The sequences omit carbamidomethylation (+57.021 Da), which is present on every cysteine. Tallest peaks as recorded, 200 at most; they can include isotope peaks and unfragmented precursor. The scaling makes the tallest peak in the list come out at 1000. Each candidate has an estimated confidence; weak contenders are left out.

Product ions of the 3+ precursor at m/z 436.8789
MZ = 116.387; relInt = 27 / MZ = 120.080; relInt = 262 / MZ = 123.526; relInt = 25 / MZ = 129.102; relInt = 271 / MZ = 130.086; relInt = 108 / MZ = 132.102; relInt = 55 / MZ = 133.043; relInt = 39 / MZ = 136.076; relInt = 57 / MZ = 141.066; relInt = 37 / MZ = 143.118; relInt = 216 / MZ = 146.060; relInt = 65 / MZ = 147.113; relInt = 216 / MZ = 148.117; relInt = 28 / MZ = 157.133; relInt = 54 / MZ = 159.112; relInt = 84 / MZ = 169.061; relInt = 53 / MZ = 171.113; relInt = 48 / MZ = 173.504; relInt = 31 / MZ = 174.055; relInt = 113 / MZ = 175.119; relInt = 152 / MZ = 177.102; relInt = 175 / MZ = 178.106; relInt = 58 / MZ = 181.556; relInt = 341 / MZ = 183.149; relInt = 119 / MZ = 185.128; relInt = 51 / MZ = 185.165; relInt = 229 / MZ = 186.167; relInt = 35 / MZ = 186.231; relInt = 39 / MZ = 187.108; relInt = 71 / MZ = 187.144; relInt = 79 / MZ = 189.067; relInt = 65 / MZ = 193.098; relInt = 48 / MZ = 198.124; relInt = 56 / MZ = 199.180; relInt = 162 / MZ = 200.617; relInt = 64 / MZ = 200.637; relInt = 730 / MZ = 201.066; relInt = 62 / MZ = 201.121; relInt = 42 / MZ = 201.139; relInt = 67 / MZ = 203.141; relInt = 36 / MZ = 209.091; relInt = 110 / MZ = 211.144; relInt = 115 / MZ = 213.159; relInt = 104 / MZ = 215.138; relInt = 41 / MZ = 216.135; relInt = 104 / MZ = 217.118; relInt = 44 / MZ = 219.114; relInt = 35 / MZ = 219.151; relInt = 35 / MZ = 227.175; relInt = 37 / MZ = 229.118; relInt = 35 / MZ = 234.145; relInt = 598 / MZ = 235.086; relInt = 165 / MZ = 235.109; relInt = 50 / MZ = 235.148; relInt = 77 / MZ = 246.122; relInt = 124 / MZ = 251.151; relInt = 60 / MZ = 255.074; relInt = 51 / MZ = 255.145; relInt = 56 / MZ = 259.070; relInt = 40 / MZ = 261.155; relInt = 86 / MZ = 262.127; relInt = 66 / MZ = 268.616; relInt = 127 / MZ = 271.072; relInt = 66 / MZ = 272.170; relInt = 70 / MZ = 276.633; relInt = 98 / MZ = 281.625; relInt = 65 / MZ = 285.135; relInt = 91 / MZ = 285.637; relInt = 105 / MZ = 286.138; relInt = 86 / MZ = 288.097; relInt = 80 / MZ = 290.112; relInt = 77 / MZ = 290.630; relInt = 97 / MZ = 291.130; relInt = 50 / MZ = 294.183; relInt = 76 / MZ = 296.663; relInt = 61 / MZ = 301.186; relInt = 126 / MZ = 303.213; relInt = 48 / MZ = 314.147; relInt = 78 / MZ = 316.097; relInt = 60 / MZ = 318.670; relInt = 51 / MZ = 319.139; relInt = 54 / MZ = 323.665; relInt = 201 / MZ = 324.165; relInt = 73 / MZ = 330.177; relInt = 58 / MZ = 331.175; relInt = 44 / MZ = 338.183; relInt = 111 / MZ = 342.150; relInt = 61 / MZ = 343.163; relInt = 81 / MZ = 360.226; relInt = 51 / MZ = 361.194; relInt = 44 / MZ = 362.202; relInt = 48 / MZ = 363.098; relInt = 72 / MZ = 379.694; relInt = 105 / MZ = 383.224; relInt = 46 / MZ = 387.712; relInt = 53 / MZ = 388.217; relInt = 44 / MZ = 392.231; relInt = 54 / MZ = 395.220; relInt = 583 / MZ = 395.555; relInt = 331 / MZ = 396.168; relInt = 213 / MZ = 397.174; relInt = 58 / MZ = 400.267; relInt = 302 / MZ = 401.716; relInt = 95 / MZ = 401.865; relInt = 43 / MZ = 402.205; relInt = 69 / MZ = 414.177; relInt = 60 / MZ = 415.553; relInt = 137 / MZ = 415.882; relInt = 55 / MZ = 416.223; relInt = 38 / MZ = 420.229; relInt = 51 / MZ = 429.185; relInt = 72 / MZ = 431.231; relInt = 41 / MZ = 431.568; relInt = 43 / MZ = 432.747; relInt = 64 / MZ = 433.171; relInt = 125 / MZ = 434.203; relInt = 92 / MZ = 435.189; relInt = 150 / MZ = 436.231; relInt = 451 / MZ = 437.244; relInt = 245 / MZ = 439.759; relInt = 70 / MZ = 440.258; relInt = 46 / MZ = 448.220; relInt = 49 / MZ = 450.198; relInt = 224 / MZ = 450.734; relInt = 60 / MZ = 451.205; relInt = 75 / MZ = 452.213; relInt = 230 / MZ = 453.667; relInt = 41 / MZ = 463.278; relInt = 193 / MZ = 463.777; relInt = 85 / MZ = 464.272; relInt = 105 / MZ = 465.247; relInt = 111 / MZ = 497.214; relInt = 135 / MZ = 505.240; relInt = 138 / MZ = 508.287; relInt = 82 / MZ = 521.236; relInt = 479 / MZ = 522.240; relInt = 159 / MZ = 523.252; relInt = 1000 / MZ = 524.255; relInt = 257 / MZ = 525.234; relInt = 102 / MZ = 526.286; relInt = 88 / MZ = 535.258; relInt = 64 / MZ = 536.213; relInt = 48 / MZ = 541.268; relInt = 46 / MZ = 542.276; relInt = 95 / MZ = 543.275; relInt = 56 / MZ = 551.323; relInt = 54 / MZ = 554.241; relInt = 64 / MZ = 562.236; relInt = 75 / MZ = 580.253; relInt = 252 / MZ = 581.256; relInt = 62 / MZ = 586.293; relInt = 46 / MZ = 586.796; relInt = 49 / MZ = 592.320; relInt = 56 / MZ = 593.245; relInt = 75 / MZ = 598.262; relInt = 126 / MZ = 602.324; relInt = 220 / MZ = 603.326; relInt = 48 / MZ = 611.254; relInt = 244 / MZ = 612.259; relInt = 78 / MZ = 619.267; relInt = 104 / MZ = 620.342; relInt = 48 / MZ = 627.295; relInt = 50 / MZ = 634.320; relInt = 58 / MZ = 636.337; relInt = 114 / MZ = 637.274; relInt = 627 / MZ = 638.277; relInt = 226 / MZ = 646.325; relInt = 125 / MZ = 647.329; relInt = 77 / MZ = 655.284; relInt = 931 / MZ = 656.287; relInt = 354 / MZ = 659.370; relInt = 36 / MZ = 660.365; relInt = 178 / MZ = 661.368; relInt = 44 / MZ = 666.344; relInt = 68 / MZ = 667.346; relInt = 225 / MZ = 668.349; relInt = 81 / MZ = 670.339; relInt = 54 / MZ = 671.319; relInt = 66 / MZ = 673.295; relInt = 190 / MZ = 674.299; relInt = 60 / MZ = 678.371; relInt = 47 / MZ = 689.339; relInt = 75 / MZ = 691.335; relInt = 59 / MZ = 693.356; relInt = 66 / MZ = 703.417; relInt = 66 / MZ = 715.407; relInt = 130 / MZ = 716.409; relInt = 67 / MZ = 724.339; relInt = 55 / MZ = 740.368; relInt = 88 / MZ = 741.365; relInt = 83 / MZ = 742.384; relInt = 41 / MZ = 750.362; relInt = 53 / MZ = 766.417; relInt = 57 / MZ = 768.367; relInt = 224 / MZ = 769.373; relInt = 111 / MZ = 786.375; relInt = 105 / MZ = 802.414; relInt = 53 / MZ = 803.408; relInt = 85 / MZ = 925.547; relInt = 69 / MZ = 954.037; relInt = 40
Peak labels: [(120.080, "F immonium"), (129.102, "y1-H2O"), (130.086, "y1-NH3"), (147.113, "y1"), (148.117, "y1 isotope"), (216.135, "y2-H2O"), (217.118, "y2-NH3"), (234.145, "y2"), (235.148, "y2 isotope"), (262.127, "y4(2+)"), (318.670, "y5(2+)"), (396.168, "b3-H2O"), (397.174, "b3-H2O isotope"), (414.177, "b3"), (434.203, "y3-H2O"), (435.189, "y3-NH3"), (452.213, "y3"), (497.214, "b4-H2O"), (505.240, "y4-H2O"), (523.252, "y4"), (524.255, "y4 isotope"), (598.262, "b5-H2O"), (636.337, "y5"), (655.284, "b6-H2O"), (656.287, "b6-H2O isotope"), (673.295, "b6"), (674.299, "b6 isotope"), (693.356, "y6"), (768.367, "b7-H2O"), (769.373, "b7-H2O isotope"), (786.375, "b7")]
Top hit: EFHTTGLAW[Dioxidation]SK
Estimated probability: 90%
Modifications: dioxidation on W9
Molecular formula: C59H85N15O19
Theoretical neutral mass: 1307.6146 Da
Share of listed intensity explained: 28%
From protein: Adenylyl cyclase-associated protein 1 (Cap1, P40124)
Organism: Mus musculus
Neutral mass: 1307.615 Da
Residues whose order the peaks leave open: E1-H3

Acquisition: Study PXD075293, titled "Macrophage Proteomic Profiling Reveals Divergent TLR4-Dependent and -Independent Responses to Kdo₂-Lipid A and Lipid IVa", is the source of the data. Organism of origin: Mus musculus. Sample details: strain: immortalized bone-marrow-derived macrophages (iBMDM); material: cells; genotype: wild type; treatment: Pam3CSK4 priming then transfected Kdo2-lipid A (double stimulation); time: 6 h priming then 24 h transfection. Proteins were subjected to digestion with trypsin. The fragmentation method was HCD, and the measurements were made on LTQ Orbitrap Elite.